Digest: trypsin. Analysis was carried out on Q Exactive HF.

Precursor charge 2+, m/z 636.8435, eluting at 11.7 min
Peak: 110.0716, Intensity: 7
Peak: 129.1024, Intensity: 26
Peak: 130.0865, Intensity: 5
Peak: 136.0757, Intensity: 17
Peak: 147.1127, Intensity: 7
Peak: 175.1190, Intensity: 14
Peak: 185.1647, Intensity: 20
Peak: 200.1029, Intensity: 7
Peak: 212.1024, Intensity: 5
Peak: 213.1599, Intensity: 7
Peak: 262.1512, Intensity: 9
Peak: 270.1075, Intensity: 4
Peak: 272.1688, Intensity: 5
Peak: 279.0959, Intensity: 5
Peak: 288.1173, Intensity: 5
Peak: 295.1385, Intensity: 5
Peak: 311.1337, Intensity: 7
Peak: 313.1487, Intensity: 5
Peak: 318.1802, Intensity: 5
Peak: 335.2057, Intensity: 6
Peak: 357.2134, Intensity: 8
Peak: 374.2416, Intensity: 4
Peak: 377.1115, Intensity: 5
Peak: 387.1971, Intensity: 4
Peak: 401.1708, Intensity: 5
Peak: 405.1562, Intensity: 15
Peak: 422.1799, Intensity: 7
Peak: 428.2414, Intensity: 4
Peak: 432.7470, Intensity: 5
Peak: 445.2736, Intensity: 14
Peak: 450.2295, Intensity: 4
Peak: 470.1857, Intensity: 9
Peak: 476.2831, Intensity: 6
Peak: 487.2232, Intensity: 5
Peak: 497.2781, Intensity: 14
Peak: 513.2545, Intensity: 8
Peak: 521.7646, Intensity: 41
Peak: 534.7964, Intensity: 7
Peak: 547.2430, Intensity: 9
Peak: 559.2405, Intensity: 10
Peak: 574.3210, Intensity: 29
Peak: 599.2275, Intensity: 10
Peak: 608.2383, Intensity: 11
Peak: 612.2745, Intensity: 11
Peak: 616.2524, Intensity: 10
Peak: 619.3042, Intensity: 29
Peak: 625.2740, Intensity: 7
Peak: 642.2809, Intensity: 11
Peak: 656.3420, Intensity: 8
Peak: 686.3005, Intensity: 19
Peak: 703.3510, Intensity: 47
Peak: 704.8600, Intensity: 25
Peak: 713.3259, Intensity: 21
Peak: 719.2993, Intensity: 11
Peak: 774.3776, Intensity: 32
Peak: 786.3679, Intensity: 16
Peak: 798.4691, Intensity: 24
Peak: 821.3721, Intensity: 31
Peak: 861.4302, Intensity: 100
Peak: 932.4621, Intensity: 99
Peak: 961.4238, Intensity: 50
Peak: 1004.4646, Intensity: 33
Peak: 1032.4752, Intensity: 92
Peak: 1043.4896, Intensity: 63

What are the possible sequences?
LVQASAEEAQVK
Confidence: firm, 99%

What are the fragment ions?
m/z 129.1024: y1-H2O
m/z 130.0865: y1-NH3
m/z 147.1127: y1
m/z 185.1647: a2
m/z 213.1599: b2
m/z 270.1075: int SAE-H2O
m/z 288.1173: int SAE
m/z 357.2134: y3-NH3
m/z 374.2416: y3
m/z 445.2736: y4
m/z 521.7646: y10-H2O^2
m/z 574.3210: y5
m/z 703.3510: y6
m/z 861.4302: y8
m/z 932.4621: y9
m/z 1043.4896: y10-NH3